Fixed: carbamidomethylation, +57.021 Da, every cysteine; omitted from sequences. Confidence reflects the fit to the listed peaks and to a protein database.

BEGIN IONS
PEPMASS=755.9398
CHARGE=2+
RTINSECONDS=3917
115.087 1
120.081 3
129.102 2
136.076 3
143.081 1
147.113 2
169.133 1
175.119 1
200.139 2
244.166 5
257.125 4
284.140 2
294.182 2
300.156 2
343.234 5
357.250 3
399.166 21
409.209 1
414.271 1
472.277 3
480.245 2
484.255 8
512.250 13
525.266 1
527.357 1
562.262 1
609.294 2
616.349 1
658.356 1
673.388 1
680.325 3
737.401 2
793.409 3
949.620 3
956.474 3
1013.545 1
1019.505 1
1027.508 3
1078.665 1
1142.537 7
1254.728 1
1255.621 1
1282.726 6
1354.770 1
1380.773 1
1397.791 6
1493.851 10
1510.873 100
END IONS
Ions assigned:
120.08,imm. F
562.26,b4
949.62,y8
1013.55,b8
1078.67,y9
1254.73,a10
1282.73,b10
1354.77,y11
1510.87,parent
Best candidate: RFEEPILQIRPL, probability 75%

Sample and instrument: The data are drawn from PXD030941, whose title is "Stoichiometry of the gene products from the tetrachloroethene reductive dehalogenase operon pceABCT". enzyme=trypsin. Instrument = Orbitrap Exploris 480.